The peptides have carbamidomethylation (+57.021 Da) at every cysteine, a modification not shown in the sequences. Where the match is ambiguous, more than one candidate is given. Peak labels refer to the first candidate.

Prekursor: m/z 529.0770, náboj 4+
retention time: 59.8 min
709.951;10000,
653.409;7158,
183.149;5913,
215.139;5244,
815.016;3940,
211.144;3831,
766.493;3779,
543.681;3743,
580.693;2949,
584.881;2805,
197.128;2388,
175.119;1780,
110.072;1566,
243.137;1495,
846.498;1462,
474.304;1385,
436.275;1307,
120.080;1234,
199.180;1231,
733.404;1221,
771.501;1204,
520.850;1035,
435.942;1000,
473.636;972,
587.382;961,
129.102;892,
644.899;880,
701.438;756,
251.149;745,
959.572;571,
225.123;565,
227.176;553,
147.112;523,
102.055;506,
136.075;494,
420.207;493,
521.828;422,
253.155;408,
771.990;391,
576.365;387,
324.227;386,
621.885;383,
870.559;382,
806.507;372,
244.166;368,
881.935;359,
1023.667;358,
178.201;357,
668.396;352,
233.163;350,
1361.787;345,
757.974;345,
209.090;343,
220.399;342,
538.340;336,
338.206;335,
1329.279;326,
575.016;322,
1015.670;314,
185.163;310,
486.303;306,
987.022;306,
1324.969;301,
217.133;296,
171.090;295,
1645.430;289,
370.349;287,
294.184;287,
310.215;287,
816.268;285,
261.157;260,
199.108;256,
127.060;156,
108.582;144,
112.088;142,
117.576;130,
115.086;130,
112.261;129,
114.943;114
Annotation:
- 175.119: y1
- 474.304: y4
- 587.382: y5
- 771.501: y7
- 520.850: y9++
- 584.881: y10++
- 653.409: y11++
- 435.942: y11+++
- 709.951: y12++
- 473.636: y12+++
- 766.493: y13++
- 815.016: y14++
- 543.681: y14+++
- 243.137: b2
- 1023.667: y9-NH3
- 576.365: y10-NH3++
- 644.899: y11-NH3++
- 701.438: y12-NH3++
- 757.974: y13-NH3++
- 806.507: y14-NH3++
- 225.123: b2-H2O
- 338.206: b3-H2O
- 102.055: a1
- 215.139: a2
- 183.149: int(PI-CO)
- 199.180: int(LL-CO)
- 211.144: int(PI)
- 227.176: int(LL)
- 251.149: int(LH)
- 324.227: int(PIL)
- 110.072: imm. H
- 112.088: imm. R-NH3
- 436.275: y11+++ isotope
Best hit: ELLEPILHQLRALLSVIR
P(correct): 0.99
Close rivals: none
Modified residues: none
Elemental formula: C97H169N27O25
Explained intensity: 74%
Cleavages seen: 11 of 17

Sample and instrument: Recorded for this sample: run type: standard. For these spectra the fragmentation method was HCD. Material: synthetic peptides.